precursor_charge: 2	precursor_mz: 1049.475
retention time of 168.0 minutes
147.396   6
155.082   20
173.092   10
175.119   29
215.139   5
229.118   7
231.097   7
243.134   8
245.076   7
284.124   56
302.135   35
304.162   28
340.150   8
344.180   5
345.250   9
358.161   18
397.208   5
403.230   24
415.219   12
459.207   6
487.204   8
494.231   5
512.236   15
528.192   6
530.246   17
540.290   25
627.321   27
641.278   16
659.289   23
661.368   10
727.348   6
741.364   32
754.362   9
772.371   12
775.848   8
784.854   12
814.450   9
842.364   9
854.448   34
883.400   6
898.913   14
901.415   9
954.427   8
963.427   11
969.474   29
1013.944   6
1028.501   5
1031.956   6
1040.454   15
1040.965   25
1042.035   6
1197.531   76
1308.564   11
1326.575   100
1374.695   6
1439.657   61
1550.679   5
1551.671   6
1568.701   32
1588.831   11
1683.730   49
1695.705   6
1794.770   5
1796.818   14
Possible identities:
1. ATELDELEC(nem)DLNSHVER 0.99
Modified residues: N-ethylmaleimide on C9 | Calculated monoisotopic mass: 2096.9321 Da | Explained intensity: 91% | Cleavages seen: 15 of 16 | From protein: Protein lava lamp (lva, Q8MSS1) | Residues: 1565-1581 | Order taken from the database: A1-T2
Annotated peaks: 155.08 b2-H2O, 173.09 b2, 175.12 y1, 215.14 int. EL-CO, 229.12 int. LD, 231.10 int. TE, 243.13 int. EL, 245.08 int. DE, 284.12 b3-H2O, 302.14 b3, 304.16 y2, 340.15 int. ELD-H2O, 344.18 int. TEL, 358.16 int. ELD, 397.21 b4-H2O, 403.23 y3, 415.22 b4, 459.21 int. TELD, 487.20 int. ELDE, 512.24 b5-H2O, 530.25 b5, 540.29 y4, 627.32 y5, 641.28 b6-H2O, 659.29 b6, 741.36 y6, 754.36 b7-H2O, 772.37 b7, 775.85 y12-H2O++, 784.85 y12++, 842.36 y13++, 854.45 y7, 883.40 b8-H2O, 898.91 y14++, 901.42 b8, 954.43 y15-H2O++, 963.43 y15++, 969.47 y8, 1040.97 precursor-NH3++, 1197.53 y9, 1308.56 y10-H2O, 1326.58 y10, 1439.66 y11, 1550.68 y12-H2O, 1551.67 y12-NH3, 1568.70 y12, 1683.73 y13, 1695.71 b14, 1794.77 b15, 1796.82 y14

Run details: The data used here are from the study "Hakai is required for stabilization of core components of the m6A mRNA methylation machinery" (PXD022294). The sample under study is from Drosophila melanogaster. Sample details: strain: S2R+; material: cells; genotype: control knockdown (lacZ dsRNA). Proteins were subjected to digestion with trypsin. Measured on Q Exactive Plus (HCD).